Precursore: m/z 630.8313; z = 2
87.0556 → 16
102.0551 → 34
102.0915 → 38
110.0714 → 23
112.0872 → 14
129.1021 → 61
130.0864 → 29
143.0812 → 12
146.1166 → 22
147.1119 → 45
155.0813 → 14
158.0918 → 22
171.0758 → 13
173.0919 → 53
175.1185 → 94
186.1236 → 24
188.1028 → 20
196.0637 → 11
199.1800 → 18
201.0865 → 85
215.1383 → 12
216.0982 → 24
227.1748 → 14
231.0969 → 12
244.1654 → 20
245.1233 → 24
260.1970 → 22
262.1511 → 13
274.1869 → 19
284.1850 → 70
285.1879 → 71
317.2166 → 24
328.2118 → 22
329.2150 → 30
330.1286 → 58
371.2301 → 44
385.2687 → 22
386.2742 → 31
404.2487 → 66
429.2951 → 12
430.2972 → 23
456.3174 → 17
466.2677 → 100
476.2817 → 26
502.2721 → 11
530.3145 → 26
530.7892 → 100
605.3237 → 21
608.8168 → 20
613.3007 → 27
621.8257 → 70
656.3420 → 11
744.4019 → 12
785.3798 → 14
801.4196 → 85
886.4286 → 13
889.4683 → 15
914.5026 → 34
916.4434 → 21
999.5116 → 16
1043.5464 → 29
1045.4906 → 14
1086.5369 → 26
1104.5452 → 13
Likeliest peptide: AEEIGRETLSR
Assignment confidence: 99%
Other contenders: none found
Molecular formula: C51H89N17O20
Calculated mass: 1259.6470 Da
Mass error: +0.8 ppm
Share of listed intensity explained: 49%
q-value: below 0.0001
Source protein: Hbae3 protein (hbae3, Q7ZYZ4)
Residues: 22-32
Organism: Danio rerio
Order not shown by the fragments: A1-E2, I4-R6
Assigned peaks:
immonium E 102.0551
immonium R-NH3 112.0872
y1-NH3 158.0918
a2 173.0919
y1 175.1185
b2 201.0865
internal TL 215.1383
internal ET 231.0969
y2-NH3 245.1233
y2 262.1511
b3 330.1286
y8++ 466.2677
y4 476.2817
y9++ 530.7892
y5 605.3237
prec-H2O++ 621.8257
b6 656.3420
y6-NH3 744.4019
b7 785.3798
y7-NH3 801.4196
b8 886.4286
y8-NH3 914.5026
b9 999.5116
y9-NH3 1043.5464
b10 1086.5369

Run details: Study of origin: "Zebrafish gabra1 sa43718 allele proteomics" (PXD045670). This one is from Danio rerio. The sample: material: whole brain homogenate. Enzyme: trypsin. Instrument used: Q Exactive.